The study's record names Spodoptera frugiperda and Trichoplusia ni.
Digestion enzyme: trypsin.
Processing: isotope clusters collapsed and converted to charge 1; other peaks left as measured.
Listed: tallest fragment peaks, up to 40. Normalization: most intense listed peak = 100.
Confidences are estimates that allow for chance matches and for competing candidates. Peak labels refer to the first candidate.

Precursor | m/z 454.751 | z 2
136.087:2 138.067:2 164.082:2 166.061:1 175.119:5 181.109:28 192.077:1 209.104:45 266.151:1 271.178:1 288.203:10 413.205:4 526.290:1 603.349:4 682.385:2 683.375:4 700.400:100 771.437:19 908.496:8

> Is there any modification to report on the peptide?
No, none.

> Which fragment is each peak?
175.119  y1 +R
288.203  y2 +L
603.349  y5 +SVE
700.400  y6 +P
771.437  y7 +A
209.104  b2 +HA
271.178  y2-NH3
682.385  y6-H2O
683.375  y6-NH3
181.109  a2
908.496  prec
413.205  int(PSVE)
526.290  int(PSVEL)

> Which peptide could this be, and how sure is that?
* HAPSVELR (confident, 99%)

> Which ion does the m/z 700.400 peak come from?
mz=700.400; ion=y6; description=the last 6 residues (PSVELR), charge 1+

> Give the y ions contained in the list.
y1, y2, y5, y6 and y7.

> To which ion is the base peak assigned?
It is y6 at m/z 700.400: the last 6 residues (PSVELR), charge 1+.

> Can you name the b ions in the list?
b2.